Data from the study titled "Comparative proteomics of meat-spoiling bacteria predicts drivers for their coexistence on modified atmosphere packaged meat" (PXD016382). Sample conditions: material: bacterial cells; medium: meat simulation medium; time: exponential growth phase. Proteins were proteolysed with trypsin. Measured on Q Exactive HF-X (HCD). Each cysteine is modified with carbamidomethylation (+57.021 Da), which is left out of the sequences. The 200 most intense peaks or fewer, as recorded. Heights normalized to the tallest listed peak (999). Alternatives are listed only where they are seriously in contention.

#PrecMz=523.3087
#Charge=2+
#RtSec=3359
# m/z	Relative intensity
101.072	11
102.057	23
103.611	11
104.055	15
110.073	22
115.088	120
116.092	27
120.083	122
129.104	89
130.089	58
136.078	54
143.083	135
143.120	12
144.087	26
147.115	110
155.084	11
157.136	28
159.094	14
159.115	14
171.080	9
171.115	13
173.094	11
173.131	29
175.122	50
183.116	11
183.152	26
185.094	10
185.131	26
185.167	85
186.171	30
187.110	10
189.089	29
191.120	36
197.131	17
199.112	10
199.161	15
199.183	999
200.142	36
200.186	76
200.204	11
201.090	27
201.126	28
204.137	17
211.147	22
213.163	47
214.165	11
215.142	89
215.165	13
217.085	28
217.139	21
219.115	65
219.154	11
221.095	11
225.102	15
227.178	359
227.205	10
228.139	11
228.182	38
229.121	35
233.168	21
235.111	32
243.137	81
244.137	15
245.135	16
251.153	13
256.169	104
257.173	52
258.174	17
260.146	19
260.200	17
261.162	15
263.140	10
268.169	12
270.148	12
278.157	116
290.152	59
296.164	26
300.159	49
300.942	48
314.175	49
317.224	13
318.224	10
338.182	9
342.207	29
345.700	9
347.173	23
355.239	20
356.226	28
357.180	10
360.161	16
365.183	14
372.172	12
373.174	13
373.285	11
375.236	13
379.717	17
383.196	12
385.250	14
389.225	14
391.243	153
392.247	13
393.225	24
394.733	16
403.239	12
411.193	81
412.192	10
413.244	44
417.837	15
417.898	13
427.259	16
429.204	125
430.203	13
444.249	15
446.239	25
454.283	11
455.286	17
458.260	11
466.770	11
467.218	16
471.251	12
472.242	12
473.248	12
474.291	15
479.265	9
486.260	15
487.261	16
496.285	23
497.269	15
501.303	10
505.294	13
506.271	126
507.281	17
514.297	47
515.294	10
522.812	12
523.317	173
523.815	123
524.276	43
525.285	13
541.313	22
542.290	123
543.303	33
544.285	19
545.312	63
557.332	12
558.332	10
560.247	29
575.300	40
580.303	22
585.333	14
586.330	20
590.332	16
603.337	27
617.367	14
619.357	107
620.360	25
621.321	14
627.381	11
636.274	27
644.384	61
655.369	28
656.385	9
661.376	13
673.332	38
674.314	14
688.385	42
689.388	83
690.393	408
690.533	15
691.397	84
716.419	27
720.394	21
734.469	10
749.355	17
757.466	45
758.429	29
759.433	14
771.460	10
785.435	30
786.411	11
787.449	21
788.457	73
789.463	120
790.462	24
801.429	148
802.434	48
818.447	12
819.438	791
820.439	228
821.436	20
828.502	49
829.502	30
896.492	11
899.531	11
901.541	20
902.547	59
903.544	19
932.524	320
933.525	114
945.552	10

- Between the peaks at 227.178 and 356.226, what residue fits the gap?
  They sit 129.048 apart, and that matches glutamate (E) (residue mass 129.043).

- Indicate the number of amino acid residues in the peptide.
  9 amino acid residues.

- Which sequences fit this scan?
  ILEALDLMK
Probability: 99%

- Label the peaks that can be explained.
  E immonium 102.06
M immonium 104.06
y1-H2O 129.10
y1-NH3 130.09
y1 147.12
internal-AL-CO 157.14
internal-EA-CO 173.09
internal-AL 185.13
a2 199.18
a2 13C 200.19
internal-EA 201.09
internal-LD-CO 201.13
internal-LE-CO 215.14
internal-LM-CO 217.14
b2 227.18
b2 13C 228.18
internal-LD 229.12
internal-LE 243.14
internal-LE 13C 244.14
internal-LM 245.14
y2-H2O 260.15
y2 278.16
internal-LEA-H2O 296.16
internal-ALD 300.16
internal-LEA 314.18
internal-LDL 342.21
y6++ 345.70
b3 356.23
internal-DLM 360.16
y3 391.24
y3 13C 392.25
internal-ALDL 413.24
b4 427.26
internal-EALD 429.20
internal-EALD 13C 430.20
y8++ 466.77
internal-LDLM 473.25
y4 506.27
y5 619.36
y5 13C 620.36
a6 627.38
b6 655.37
y6 690.39
y6 13C 691.40
y7-H2O 801.43
y7-H2O 13C 802.43
y7 819.44
y7 13C 820.44
y7 13C2 821.44
y8 932.52
y8 13C 933.53